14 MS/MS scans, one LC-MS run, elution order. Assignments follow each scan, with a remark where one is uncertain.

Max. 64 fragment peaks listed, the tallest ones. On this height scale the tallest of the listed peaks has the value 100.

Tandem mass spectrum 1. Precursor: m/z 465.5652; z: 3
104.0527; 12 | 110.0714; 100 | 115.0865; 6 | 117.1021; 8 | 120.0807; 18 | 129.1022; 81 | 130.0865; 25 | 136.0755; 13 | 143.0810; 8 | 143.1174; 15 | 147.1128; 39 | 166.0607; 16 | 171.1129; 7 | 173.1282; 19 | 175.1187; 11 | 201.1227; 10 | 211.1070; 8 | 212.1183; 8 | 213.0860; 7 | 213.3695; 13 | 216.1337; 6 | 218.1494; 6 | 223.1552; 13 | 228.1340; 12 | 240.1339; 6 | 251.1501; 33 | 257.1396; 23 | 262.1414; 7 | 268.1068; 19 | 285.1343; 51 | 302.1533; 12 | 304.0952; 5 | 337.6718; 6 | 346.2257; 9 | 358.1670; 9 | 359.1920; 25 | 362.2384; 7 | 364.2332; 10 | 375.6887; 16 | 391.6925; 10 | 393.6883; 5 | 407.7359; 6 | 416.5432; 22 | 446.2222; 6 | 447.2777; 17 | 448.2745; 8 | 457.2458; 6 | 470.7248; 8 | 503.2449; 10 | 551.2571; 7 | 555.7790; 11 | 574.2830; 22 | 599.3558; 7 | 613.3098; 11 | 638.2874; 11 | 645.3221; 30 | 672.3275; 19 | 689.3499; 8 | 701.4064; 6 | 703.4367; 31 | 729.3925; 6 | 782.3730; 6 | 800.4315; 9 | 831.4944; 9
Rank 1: FHGISAHAAGSPDK
Match confidence: 99%
Close rivals: none
Calculated mass: 1393.6739 Da
Matched intensity: 60%
Peaks accounted for:
ion	m/z
imm H	110.0714
int. AA-CO	115.0865
imm F	120.0807
y1-H2O	129.1022
y1-NH3	130.0865
int. AA	143.0810
int. GI-CO	143.1174
y1	147.1128
int. GI	171.1129
int. IS-CO	173.1282
int. IS	201.1227
int. PD	213.0860
a2	257.1396
y2	262.1414
b2	285.1343
y3	359.1920
b7^2+	375.6887
y8^2+	391.6925
y13^3+	416.5432
y4	446.2222
y10^2+	470.7248
y5	503.2449
y12^2+	555.7790
y6	574.2830
b6	613.3098
y7	645.3221
y8	782.3730

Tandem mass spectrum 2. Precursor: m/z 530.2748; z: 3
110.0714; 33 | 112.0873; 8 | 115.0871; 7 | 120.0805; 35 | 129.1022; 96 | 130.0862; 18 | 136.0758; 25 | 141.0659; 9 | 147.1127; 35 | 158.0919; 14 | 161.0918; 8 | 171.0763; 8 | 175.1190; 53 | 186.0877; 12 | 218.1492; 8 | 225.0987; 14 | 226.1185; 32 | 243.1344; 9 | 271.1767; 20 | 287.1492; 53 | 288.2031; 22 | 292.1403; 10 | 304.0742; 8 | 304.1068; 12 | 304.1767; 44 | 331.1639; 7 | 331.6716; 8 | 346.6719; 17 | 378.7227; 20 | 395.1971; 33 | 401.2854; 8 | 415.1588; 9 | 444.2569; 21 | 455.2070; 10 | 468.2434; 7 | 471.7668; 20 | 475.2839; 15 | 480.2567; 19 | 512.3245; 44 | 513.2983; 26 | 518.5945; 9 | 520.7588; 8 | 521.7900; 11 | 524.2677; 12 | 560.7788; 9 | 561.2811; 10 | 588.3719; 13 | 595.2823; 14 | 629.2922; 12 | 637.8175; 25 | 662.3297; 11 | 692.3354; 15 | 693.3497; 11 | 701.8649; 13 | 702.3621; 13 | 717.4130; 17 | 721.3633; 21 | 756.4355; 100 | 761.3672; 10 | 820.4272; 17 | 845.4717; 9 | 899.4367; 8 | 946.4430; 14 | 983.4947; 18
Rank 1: KFM[+15.9949]HSPQEITVGAK
Match confidence: 99%
Close rivals: none
Calculated mass: 1587.8079 Da
Matched intensity: 26%
Peaks accounted for:
ion	m/z
imm H	110.0714
imm F	120.0805
y1-H2O	129.1022
y1-NH3	130.0862
y1	147.1127
y2	218.1492
y9^2+	471.7668
y5	475.2839
prec-H2O^3+	524.2677
y6	588.3719
b5-H2O	629.2922
y7	717.4130
y8	845.4717

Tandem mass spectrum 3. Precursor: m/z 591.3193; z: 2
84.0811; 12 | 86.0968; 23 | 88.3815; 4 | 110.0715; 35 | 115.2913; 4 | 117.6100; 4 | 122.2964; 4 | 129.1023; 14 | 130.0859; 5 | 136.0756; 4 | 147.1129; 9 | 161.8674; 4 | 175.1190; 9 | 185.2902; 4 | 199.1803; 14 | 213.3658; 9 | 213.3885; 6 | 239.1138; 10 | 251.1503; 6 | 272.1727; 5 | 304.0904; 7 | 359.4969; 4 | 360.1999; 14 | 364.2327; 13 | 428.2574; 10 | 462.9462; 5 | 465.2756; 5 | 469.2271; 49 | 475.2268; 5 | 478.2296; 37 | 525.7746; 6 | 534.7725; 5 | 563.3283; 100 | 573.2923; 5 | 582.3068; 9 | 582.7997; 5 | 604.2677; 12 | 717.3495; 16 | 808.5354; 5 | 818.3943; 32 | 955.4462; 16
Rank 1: IIHTLEDGQR
Match confidence: 99%
Close rivals: none
Calculated mass: 1180.6200 Da
Matched intensity: 59%
Peaks accounted for:
ion	m/z
imm L/I	86.0968
imm H	110.0715
y1	175.1190
a2	199.1803
int. HT	239.1138
int. IH	251.1503
y3	360.1999
b3	364.2327
b4	465.2756
y8-H2O^2+	469.2271
y4	475.2268
y8^2+	478.2296
y9-H2O^2+	525.7746
y9^2+	534.7725
prec-H2O^2+	582.3068
prec-NH3^2+	582.7997
y5	604.2677
y6	717.3495
y7	818.3943
y8	955.4462

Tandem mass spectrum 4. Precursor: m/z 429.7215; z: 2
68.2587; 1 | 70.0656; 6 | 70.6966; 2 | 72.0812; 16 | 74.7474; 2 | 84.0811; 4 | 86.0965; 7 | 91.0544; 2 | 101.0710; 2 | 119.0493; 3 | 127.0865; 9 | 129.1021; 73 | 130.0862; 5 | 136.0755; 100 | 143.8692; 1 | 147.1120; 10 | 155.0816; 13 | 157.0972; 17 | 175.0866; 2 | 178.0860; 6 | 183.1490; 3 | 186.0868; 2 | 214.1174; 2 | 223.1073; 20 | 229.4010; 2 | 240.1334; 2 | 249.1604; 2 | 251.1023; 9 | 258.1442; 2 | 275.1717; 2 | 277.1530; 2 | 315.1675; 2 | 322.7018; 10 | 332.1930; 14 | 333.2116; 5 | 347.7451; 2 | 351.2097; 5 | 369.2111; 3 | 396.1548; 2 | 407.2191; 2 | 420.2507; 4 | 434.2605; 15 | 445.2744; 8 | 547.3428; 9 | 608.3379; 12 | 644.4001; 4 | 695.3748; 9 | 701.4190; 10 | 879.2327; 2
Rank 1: YSYLGQK
Match confidence: 99%
Close rivals: none
Calculated mass: 857.4283 Da
Matched intensity: 64%
Peaks accounted for:
ion	m/z
imm K-NH3	84.0811
imm L/I	86.0965
imm Q	101.0710
y1-H2O	129.1021
y1-NH3	130.0862
imm Y	136.0755
y1	147.1120
int. GQ	186.0868
a2	223.1073
int. YL-CO	249.1604
b2	251.1023
y2-NH3	258.1442
y2	275.1717
int. YL	277.1530
y3-NH3	315.1675
y3	332.1930
b3-H2O	396.1548
y4	445.2744
y5	608.3379
y6	695.3748
Probably co-isolated: GVGPITSVK [z=2] - b2 157.0972, b3 214.1174, y3 333.2116, y4 434.2605, y5 547.3428, y6 644.4001, y7 701.4190

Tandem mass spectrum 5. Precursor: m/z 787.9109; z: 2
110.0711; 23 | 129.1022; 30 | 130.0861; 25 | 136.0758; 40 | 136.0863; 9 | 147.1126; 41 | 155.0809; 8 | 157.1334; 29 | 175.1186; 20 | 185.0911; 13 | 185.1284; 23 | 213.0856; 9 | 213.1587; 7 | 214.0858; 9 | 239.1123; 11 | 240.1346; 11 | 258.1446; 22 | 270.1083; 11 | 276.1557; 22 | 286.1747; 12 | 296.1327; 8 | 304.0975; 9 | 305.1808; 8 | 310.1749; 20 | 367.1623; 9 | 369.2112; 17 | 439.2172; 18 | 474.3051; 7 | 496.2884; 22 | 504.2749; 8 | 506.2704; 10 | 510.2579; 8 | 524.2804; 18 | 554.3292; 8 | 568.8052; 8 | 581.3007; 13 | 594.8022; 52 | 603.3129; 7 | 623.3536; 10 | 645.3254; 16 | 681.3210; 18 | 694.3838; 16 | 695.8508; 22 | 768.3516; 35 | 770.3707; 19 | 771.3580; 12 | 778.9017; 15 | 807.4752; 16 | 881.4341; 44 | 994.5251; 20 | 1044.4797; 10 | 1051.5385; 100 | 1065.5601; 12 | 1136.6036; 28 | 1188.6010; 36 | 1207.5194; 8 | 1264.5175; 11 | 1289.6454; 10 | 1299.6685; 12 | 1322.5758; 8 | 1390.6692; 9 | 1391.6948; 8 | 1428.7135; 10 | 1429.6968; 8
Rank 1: AITTHGLLSGNAYEK
Match confidence: 99%
Close rivals: none
Calculated mass: 1573.8100 Da
Matched intensity: 76%
Peaks accounted for:
ion	m/z
imm H	110.0711
y1-H2O	129.1022
y1-NH3	130.0861
imm Y	136.0758
y1	147.1126
a2	157.1334
b2	185.1284
int. TH	239.1123
y2-H2O	258.1446
y2	276.1557
b3	286.1747
int. THG	296.1327
b4-H2O	369.2112
y3	439.2172
a5	496.2884
b5-H2O	506.2704
y4	510.2579
b5	524.2804
b12^2+	568.8052
b6	581.3007
y11^2+	594.8022
y12^2+	645.3254
y6	681.3210
b7	694.3838
y13^2+	695.8508
y7	768.3516
prec-H2O^2+	778.9017
b8	807.4752
y8	881.4341
y9	994.5251
y10	1051.5385
b11	1065.5601
b12	1136.6036
y11	1188.6010
y12	1289.6454
b13	1299.6685
b14	1428.7135

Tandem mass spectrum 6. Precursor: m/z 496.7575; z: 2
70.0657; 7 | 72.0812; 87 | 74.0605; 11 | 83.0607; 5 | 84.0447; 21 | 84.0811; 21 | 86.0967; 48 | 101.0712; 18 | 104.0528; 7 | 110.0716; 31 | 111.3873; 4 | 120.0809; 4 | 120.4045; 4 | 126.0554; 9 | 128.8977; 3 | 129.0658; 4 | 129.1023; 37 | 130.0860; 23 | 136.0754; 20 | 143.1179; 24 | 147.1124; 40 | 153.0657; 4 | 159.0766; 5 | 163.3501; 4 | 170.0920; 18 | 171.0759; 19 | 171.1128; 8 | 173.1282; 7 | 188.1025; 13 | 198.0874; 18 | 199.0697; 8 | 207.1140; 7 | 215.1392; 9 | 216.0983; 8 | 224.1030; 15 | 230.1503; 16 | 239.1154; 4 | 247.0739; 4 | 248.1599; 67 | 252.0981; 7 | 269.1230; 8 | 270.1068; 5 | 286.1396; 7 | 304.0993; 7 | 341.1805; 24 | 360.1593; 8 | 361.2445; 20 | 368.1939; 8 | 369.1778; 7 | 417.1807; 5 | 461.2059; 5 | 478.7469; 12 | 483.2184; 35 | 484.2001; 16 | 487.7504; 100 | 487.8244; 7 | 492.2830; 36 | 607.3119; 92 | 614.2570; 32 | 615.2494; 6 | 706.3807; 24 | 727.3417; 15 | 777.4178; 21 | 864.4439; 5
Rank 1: QSAVDMLTK
Match confidence: 99%
Close rivals: none
Calculated mass: 991.5008 Da
Matched intensity: 81%
Peaks accounted for:
ion	m/z
imm V	72.0812
imm T	74.0605
imm Q-NH3	84.0447
imm K-NH3	84.0811
imm L/I	86.0967
a1	101.0712
imm M	104.0528
y1-H2O	129.1023
y1-NH3	130.0860
int. AV-CO	143.1179
y1	147.1124
int. SA	159.0766
int. AV	171.1128
a2	188.1025
b2-H2O	198.0874
b2-NH3	199.0697
int. LT	215.1392
b2	216.0983
y2-H2O	230.1503
int. DM	247.0739
y2	248.1599
b3-H2O	269.1230
b3-NH3	270.1068
int. AVD	286.1396
int. DML	360.1593
y3	361.2445
b4-H2O	368.1939
b4-NH3	369.1778
int. AVDM	417.1807
int. DMLT	461.2059
b5-H2O	483.2184
b5-NH3	484.2001
prec-H2O^2+	487.7504
y4	492.2830
y5	607.3119
b6-H2O	614.2570
b6-NH3	615.2494
y6	706.3807
b7-H2O	727.3417
y7	777.4178
y8	864.4439

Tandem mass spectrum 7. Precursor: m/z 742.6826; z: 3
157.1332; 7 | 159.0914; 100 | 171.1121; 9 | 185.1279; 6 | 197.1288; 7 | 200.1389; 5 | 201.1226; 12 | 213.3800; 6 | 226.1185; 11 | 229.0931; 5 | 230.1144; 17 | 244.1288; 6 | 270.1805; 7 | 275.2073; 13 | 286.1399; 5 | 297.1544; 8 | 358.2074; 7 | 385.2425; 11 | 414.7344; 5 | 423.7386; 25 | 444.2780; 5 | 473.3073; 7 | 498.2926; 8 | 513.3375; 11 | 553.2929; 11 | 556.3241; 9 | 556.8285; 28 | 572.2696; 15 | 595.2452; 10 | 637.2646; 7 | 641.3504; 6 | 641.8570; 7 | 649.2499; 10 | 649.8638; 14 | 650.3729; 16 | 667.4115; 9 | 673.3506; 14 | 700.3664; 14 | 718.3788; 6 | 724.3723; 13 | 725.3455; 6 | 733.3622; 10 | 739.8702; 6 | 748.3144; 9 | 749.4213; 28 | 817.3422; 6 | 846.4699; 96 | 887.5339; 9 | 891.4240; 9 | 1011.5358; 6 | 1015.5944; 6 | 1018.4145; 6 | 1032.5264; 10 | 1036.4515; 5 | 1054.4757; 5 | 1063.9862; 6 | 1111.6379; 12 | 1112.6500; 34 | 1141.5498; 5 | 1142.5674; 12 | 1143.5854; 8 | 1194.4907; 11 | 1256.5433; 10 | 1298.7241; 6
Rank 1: VGSM[+15.9949]EEVSTSGNWPPVYDKK
Match confidence: 90%
Close rivals: none
Calculated mass: 2225.0310 Da
Matched intensity: 47%
Peaks accounted for:
ion	m/z
imm W	159.0914
int. PV	197.1288
b3-H2O	226.1185
b3	244.1288
y2	275.2073
y7-H2O^2+	414.7344
y7^2+	423.7386
y4	553.2929
int. PPVYD	572.2696
b6	649.2499
int. PPVYDK	700.3664
y13^2+	739.8702
b7	748.3144
y6	749.4213
b8-H2O	817.3422
y7	846.4699
y19^2+	1063.9862
b12	1194.4907

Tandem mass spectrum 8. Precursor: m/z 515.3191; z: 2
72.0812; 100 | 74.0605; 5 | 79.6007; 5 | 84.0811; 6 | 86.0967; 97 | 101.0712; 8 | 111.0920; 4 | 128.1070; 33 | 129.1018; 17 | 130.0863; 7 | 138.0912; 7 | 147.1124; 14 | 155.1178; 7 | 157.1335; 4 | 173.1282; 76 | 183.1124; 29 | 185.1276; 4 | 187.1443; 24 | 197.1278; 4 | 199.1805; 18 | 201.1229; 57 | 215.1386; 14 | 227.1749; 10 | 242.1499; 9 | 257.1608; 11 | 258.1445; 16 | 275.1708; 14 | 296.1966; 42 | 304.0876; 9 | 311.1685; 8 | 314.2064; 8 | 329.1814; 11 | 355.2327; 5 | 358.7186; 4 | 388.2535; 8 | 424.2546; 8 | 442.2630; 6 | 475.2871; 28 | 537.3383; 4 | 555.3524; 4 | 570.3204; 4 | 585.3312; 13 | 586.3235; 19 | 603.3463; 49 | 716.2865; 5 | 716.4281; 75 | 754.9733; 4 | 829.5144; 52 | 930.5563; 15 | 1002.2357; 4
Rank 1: VTLLQSIQK
Match confidence: 99%
Close rivals: none
Calculated mass: 1028.6230 Da
Matched intensity: 90%
Peaks accounted for:
ion	m/z
imm V	72.0812
imm T	74.0605
imm K-NH3	84.0811
imm L/I	86.0967
imm Q	101.0712
y1-H2O	129.1018
y1-NH3	130.0863
y1	147.1124
a2	173.1282
b2-H2O	183.1124
int. TL-CO	187.1443
int. TL-H2O	197.1278
int. LL-CO	199.1805
b2	201.1229
int. TL	215.1386
int. LL	227.1749
int. LQ	242.1499
y2-H2O	257.1608
y2-NH3	258.1445
y2	275.1708
b3-H2O	296.1966
int. LQS-H2O	311.1685
b3	314.2064
int. LQS	329.1814
int. LLQ	355.2327
y6^2+	358.7186
y3	388.2535
int. LLQS	442.2630
y4	475.2871
b5-H2O	537.3383
b5	555.3524
y5-H2O	585.3312
y5-NH3	586.3235
y5	603.3463
y6	716.4281
y7	829.5144
y8	930.5563

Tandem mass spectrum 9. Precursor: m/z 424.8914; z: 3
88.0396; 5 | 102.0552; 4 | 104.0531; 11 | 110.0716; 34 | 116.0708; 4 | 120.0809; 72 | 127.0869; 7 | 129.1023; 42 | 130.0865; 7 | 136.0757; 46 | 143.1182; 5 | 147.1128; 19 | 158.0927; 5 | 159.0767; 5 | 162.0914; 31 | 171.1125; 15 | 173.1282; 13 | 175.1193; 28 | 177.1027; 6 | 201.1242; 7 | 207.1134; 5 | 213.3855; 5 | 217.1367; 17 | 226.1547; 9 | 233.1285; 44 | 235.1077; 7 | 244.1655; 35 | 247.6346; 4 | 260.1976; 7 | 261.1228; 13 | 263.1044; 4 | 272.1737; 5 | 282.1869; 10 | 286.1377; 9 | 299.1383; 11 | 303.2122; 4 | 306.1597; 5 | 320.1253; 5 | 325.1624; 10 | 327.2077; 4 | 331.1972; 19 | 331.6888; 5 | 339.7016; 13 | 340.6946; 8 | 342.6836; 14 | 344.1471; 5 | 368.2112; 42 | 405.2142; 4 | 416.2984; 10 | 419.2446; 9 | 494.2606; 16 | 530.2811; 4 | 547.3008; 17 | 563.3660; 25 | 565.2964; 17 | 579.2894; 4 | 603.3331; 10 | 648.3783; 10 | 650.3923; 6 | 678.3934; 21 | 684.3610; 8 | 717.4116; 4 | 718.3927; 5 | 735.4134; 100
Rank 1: LKFDGFAYSPK
Match confidence: 99%
Close rivals: none
Calculated mass: 1271.6550 Da
Matched intensity: 31%
Peaks accounted for:
ion	m/z
imm D	88.0396
imm F	120.0809
y1-H2O	129.1023
y1-NH3	130.0865
imm Y	136.0757
y1	147.1128
y2-H2O	226.1547
y2	244.1655
y4^2+	247.6346
int. FDG	320.1253
y3	331.1972
y4	494.2606
y5	565.2964

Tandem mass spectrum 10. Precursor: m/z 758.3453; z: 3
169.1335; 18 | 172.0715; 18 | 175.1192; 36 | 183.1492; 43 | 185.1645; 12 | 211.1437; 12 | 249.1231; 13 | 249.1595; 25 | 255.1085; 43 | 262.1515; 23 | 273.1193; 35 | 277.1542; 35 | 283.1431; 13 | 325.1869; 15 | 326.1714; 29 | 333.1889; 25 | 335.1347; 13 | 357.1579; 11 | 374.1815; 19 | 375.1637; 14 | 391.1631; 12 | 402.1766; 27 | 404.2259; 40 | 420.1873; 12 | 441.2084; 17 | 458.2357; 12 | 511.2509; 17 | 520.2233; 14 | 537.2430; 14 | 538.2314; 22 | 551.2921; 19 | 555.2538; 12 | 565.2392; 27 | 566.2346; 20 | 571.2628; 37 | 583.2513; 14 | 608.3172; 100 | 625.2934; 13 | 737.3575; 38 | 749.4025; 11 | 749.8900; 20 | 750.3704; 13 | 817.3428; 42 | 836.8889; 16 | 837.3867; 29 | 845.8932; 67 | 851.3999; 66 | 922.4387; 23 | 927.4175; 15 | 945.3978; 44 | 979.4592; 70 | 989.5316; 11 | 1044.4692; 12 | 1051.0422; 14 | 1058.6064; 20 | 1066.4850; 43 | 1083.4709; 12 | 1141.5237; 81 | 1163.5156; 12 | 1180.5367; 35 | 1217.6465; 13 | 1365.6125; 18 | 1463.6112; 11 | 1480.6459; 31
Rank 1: GNTFYPIDGQNSGANEGFAASR
Match confidence: 99%
Close rivals: none
Calculated mass: 2272.0145 Da
Matched intensity: 63%
Peaks accounted for:
ion	m/z
b2	172.0715
y1	175.1192
int. PI-CO	183.1492
int. PI	211.1437
int. TF	249.1231
b3-H2O	255.1085
y2	262.1515
b3	273.1193
int. PID	326.1714
y3	333.1889
b4-H2O	402.1766
y4	404.2259
b4	420.1873
int. PIDGQ	511.2509
y5	551.2921
a5	555.2538
b5-H2O	565.2392
b5	583.2513
y6	608.3172
int. PIDGQN	625.2934
y7	737.3575
y17-H2O^2+	836.8889
y17-NH3^2+	837.3867
y17^2+	845.8932
y8	851.3999
y9	922.4387
y18^2+	927.4175
y10	979.4592
y11	1066.4850
y12-NH3	1163.5156
y12	1180.5367
y14	1365.6125
y15-NH3	1463.6112
y15	1480.6459

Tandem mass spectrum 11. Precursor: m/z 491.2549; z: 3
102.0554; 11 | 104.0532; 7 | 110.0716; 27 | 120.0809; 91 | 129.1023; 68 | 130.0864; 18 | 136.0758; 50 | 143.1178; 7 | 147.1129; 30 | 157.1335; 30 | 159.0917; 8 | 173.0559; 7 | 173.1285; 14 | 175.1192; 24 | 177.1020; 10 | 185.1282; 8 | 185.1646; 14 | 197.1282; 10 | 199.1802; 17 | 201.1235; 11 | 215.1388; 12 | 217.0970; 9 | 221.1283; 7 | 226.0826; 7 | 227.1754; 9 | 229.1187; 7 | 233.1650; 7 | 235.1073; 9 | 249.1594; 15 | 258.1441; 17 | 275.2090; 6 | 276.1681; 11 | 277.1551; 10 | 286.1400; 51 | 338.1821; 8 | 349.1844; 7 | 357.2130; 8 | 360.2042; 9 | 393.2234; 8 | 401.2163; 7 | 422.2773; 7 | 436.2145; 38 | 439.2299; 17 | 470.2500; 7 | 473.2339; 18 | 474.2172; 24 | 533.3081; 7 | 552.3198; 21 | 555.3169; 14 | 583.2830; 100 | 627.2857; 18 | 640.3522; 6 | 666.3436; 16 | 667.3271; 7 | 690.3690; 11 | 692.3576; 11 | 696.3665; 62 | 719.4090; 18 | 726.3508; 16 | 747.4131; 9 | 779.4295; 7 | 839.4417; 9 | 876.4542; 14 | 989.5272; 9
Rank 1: ENLYILVDEAHR
Match confidence: 70%
Close rivals: KFELGETNYLEK at M+1, 10%
The evidence is split between these peptides.
Peaks accounted for for the leading candidate:
ion	m/z
a1	102.0554
imm H	110.0716
imm Y	136.0758
y1	175.1192
b2-H2O	226.0826
y5	627.2857
y6	726.3508
y7	839.4417

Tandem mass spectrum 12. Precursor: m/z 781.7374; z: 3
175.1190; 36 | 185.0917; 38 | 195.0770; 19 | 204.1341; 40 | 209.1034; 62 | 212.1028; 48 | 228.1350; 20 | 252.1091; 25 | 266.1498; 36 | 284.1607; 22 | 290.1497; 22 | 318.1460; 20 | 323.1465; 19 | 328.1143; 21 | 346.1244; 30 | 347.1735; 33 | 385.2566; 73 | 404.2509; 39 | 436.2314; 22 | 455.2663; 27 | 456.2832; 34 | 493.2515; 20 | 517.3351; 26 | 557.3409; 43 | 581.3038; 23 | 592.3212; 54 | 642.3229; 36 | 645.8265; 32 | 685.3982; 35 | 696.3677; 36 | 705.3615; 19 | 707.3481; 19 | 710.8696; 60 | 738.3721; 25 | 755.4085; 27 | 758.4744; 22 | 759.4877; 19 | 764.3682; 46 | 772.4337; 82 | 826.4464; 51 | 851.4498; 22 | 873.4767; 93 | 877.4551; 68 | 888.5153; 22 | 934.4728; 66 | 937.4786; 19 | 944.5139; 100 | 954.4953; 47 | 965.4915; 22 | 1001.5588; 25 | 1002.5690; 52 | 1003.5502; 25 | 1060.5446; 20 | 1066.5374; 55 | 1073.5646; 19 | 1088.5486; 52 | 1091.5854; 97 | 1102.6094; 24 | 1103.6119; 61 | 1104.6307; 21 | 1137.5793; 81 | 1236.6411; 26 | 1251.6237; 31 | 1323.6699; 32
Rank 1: AHNIKPGVATGDEVQAIFNYAK
Match confidence: 90%
Close rivals: none
Calculated mass: 2342.2019 Da
Matched intensity: 13%
Peaks accounted for:
ion	m/z
b2	209.1034
b3	323.1465
b4	436.2314
b12^2+	581.3038
y5	642.3229
b13^2+	645.8265
y6	755.4085
y7	826.4464
b17^2+	851.4498
y8-NH3	937.4786

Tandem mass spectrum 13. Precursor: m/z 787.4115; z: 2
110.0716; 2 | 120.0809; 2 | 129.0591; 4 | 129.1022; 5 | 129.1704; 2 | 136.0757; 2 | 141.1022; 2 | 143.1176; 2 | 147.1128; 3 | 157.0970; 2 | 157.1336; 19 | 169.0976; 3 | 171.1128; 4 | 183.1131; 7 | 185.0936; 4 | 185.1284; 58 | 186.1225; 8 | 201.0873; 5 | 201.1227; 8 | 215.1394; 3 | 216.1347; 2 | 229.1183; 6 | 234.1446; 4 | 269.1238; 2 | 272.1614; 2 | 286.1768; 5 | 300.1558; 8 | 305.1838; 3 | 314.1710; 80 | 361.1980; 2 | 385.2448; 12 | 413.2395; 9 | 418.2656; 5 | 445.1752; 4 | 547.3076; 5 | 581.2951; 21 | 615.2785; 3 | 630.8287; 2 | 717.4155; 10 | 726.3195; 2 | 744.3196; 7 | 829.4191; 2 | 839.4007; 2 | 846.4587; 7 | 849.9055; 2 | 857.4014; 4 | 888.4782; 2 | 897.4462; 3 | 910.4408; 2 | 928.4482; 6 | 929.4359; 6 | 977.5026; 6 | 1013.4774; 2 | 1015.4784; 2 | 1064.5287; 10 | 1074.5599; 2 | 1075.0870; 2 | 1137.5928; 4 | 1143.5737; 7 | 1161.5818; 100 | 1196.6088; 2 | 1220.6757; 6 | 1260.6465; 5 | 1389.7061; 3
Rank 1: LAEVPSMEGLELASK
Match confidence: 99%
Close rivals: none
Calculated mass: 1572.8069 Da
Matched intensity: 82%
Peaks accounted for:
ion	m/z
y1-H2O	129.1022
int. GL-CO	143.1176
y1	147.1128
int. PS-CO	157.0970
a2	157.1336
int. GL	171.1128
int. PS	185.0936
b2	185.1284
int. AE	201.0873
int. EV-CO	201.1227
y2-H2O	216.1347
int. EV	229.1183
y2	234.1446
int. LAS	272.1614
a3	286.1768
int. AEV	300.1558
y3	305.1838
b3	314.1710
a4	385.2448
b4	413.2395
y4	418.2656
int. PSME	445.1752
y5	547.3076
y11^2+	581.2951
int. PSMEGL	615.2785
y12^2+	630.8287
y7	717.4155
b8-H2O	839.4007
y8	846.4587
b8	857.4014
y9	977.5026
y10	1064.5287
y11-H2O	1143.5737
y11	1161.5818
y12	1260.6465

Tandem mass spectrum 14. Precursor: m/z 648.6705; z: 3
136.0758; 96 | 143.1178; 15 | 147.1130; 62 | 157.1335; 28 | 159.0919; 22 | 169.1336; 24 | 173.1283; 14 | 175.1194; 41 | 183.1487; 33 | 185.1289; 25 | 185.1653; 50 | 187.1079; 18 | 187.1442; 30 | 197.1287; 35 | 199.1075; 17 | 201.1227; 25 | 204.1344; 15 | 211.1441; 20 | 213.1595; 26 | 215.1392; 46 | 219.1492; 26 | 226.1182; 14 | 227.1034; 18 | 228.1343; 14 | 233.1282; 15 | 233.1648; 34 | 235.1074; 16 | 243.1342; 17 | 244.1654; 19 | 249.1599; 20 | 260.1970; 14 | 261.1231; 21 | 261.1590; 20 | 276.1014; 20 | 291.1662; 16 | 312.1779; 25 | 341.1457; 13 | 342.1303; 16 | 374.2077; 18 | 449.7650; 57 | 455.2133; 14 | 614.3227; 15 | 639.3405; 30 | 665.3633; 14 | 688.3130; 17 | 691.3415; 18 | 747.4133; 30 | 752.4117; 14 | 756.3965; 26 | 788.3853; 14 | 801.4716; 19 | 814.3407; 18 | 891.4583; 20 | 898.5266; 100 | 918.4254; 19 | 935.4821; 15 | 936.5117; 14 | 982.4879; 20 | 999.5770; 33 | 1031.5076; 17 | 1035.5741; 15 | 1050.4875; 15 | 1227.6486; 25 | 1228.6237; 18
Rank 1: AGM[+15.9949]PLSDGSITPEDILAIK
Match confidence: 90%
Close rivals: none
Calculated mass: 1942.9921 Da
Matched intensity: 23%
Peaks accounted for:
ion	m/z
y1	147.1130
y2	260.1970
b3	276.1014
int. PED	342.1303
y8^2+	449.7650
int. PEDI	455.2133
y7	801.4716
b9-H2O	814.3407
y8	898.5266
b11-CH4SO	982.4879
y9	999.5770

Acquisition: Sample source (organism): Maribacter sp. MAR_2009_72. The study asks how particle-associated Maribacter strains degrade laminarin without a canonical polysaccharide utilization locus. Maribacter sp. MAR_2009_72 was grown on limiting casamino acids alone or with added laminarin, glucose or galactose, in triplicate cultures, and whole-cell proteomes were compared. Sample conditions: strain: MAR_2009_72 (DSM 29384); material: cells; medium: HaHa_100V with 0.3 g/L casamino acids; treatment: galactose; dose: 2 g/L; time: harvest at OD600 0.25. enzyme=trypsin. Spectra from Q Exactive HF, fragmentation method HCD.